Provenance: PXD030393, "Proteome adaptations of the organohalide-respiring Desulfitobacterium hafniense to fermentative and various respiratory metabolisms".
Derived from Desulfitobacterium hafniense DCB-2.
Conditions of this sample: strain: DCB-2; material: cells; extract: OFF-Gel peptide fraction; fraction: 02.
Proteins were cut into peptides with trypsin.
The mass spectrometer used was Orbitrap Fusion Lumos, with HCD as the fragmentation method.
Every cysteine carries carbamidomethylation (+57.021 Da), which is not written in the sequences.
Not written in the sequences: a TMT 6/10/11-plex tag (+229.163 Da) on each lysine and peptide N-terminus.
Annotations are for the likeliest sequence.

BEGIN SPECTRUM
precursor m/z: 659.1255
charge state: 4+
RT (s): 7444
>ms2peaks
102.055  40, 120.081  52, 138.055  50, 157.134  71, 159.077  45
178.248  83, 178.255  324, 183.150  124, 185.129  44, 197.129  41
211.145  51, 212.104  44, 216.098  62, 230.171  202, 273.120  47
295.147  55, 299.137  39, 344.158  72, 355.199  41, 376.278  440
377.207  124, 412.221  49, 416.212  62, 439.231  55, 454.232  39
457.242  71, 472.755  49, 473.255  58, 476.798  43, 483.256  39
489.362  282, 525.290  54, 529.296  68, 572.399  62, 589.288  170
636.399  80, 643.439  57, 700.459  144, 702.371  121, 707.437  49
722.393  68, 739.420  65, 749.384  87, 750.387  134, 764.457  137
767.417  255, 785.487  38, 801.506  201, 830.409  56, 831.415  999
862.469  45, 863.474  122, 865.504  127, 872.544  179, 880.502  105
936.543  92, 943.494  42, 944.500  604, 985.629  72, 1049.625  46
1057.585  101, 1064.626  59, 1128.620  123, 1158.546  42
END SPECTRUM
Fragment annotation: 376.278 is y1 | 489.362 is y2 | 636.399 is y3 | 707.437 is y4 | 764.457 is y5 | 865.504 is y6 | 936.543 is y7 | 1049.625 is y8 | 377.207 is b1 | 589.288 is b3 | 702.371 is b4 | 831.415 is b5 | 944.500 is b6 | 1057.585 is b7 | 1128.620 is b8 | 572.399 is y3-CH4SO | 643.439 is y4-CH4SO | 700.459 is y5-CH4SO | 801.506 is y6-CH4SO | 872.544 is y7-CH4SO | 985.629 is y8-CH4SO | 525.290 is b3-CH4SO | 767.417 is b5-CH4SO | 880.502 is b6-CH4SO | 1064.626 is b8-CH4SO | 157.134 is internal LA-CO | 159.077 is internal GT | 185.129 is internal LA | 216.098 is internal TN | 273.120 is internal GTN | 344.158 is internal GTNA | 102.055 is imm(E) | 230.171 is whole tag
Leading candidate: M(+15.99)PDLEILALGTNALATGAM(+15.99)LK
ID confidence: 99%
Modifications: oxidation on M1 and oxidation on M19; Elemental formula: C110[13C]8H203N25[15N]2O35S2; Calculated monoisotopic mass: 2632.4585 Da; Precursor mass error: +5.4 ppm; Explained intensity: 71%; Bonds covered: 15 of 20; Source protein: DUF3842 family protein (Dhaf_3632, B8FQW2); Location: 25-45; Taxon: Desulfitobacterium hafniense; Observed mass: 2632.473 Da